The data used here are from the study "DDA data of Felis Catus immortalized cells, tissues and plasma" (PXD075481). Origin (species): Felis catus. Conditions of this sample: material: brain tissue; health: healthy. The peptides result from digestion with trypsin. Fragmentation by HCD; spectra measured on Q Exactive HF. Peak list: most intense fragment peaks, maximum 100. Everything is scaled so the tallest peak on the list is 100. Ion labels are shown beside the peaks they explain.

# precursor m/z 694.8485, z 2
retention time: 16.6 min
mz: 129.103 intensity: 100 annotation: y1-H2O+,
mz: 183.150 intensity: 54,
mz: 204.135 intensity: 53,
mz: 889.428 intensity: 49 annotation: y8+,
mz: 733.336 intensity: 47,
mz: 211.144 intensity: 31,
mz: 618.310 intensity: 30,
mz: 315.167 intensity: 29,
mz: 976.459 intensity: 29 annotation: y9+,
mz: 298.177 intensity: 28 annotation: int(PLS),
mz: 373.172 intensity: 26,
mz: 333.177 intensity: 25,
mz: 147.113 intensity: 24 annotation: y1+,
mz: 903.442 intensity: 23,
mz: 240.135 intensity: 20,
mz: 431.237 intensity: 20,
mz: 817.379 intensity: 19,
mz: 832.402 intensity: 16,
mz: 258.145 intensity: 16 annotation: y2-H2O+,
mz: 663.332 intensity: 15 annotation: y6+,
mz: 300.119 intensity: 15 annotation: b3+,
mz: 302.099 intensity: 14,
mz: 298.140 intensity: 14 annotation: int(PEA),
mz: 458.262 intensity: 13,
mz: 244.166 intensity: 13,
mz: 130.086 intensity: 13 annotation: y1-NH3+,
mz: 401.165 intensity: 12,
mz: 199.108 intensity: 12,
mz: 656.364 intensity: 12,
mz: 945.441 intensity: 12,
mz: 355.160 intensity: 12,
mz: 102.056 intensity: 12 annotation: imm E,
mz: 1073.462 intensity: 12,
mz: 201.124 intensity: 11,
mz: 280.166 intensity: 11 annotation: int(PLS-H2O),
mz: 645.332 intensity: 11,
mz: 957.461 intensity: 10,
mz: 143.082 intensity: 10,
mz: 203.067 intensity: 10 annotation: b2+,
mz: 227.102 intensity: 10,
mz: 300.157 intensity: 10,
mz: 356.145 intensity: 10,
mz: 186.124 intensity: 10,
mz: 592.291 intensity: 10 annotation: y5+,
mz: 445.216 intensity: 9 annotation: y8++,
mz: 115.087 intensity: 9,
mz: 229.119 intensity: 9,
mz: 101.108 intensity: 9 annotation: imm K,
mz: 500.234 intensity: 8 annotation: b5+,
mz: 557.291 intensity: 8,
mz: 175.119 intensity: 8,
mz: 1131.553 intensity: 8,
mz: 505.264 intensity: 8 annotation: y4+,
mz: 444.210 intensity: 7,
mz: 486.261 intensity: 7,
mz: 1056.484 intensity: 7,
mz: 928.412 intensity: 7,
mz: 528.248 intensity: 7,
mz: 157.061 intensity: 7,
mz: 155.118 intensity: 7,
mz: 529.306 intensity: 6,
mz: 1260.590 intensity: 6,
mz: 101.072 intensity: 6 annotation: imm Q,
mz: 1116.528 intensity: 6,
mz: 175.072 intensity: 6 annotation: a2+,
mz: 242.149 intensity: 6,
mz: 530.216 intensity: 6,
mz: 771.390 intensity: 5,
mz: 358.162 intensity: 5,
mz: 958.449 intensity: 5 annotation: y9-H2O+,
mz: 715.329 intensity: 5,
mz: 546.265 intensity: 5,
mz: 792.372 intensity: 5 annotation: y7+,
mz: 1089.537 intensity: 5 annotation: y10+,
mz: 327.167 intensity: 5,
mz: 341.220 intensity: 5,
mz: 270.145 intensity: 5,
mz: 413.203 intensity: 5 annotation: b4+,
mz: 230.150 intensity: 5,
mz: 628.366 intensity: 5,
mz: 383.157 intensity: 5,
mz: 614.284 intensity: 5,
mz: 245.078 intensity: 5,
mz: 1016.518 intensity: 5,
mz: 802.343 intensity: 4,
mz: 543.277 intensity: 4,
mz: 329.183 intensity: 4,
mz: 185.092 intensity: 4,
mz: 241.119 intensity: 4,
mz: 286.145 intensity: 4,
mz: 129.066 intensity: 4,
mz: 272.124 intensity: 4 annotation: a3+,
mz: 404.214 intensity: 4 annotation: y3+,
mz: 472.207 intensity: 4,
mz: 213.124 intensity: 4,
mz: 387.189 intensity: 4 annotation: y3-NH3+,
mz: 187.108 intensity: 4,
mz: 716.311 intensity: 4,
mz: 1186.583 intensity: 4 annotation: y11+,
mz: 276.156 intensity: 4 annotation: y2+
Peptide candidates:
  SDPLSPEASTQEK (90%)
Modified residues: none
Molecular formula: C57H93N15O25
Error: +25.7 ppm
Intensity explained: 34%
Source protein: Very long-chain specific acyl-CoA dehydrogenase, mitochondrial (ACADVL, A0ABI7XNW4)
Position in protein: 52-64
Organism: Felis catus
Observed mass: 1387.682 Da
Order not fixed by the main ion series: S1-D2